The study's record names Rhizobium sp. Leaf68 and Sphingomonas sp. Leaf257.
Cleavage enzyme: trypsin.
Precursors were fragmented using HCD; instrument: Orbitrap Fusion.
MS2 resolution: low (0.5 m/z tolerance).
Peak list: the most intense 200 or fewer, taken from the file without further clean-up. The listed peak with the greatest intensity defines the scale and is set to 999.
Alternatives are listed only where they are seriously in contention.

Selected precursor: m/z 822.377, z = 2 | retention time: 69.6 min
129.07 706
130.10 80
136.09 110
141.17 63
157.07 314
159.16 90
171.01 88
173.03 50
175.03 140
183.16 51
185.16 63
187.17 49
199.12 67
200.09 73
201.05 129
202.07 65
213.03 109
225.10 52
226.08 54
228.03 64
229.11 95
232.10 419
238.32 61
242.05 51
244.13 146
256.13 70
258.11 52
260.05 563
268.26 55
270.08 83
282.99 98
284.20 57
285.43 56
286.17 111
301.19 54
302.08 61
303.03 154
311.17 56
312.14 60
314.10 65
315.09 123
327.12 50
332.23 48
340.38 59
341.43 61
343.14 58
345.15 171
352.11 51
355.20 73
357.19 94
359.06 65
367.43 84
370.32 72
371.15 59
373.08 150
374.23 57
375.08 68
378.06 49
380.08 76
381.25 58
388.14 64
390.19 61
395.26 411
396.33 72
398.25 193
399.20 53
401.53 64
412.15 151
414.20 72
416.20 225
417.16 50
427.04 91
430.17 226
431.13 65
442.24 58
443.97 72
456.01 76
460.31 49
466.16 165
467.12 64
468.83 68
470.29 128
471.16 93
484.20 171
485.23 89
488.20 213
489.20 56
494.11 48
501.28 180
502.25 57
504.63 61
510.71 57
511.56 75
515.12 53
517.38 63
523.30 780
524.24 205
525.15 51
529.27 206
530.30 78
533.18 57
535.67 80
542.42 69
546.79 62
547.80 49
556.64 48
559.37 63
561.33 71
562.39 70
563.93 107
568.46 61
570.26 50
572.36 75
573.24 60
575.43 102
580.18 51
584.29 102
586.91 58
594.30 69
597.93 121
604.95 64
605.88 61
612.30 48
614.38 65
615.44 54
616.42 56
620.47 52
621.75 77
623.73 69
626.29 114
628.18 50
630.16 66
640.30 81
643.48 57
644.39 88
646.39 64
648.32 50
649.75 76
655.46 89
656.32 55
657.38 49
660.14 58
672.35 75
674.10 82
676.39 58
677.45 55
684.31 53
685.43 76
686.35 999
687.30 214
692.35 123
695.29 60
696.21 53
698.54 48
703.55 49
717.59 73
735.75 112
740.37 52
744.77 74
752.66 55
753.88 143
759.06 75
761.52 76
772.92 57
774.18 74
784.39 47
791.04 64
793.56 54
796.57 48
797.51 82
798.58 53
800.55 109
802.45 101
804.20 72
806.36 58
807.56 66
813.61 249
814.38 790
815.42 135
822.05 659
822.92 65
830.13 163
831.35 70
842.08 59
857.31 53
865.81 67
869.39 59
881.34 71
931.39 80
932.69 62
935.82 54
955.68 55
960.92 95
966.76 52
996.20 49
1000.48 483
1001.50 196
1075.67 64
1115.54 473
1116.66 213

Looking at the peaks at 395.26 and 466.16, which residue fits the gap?
The residue mass of alanine (A) is 71.04, which matches the gap of 70.90.

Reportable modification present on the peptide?
No, none.

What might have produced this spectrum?
1. GVSGDIDWQYGAYGR, probability 99%

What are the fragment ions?
| m/z | ion |
|---|---|
| 129.07 | a2 |
| 136.09 | Y immonium |
| 157.07 | b2 |
| 159.16 | W immonium |
| 175.03 | y1 |
| 232.10 | y2 |
| 244.13 | b3 |
| 301.19 | b4 |
| 395.26 | y3 |
| 396.33 | y3 iso1 |
| 398.25 | b5-H2O |
| 399.20 | b5-H2O iso1 |
| 416.20 | b5 |
| 417.16 | b5 iso1 |
| 466.16 | y4 |
| 467.12 | y4 iso1 |
| 501.28 | a6 |
| 523.30 | y5 |
| 524.24 | y5 iso1 |
| 529.27 | b6 |
| 530.30 | b6 iso1 |
| 626.29 | b7-H2O |
| 644.39 | b7 |
| 686.35 | y6 |
| 687.30 | y6 iso1 |
| 813.61 | precursor-H2O++ |
| 814.38 | y7 |
| 815.42 | y7 iso1 |
| 1000.48 | y8 |
| 1001.50 | y8 iso1 |
| 1115.54 | y9 |
| 1116.66 | y9 iso1 |

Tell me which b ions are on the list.
b2, b3, b4, b5, b6 and b7.

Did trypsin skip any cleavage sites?
There are none.

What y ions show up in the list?
y1, y2, y3, y4, y5, y6, y7, y8 and y9.

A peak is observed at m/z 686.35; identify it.
The m/z 686.35 peak is y6, meaning the last 6 residues (YGAYGR), charge 1+.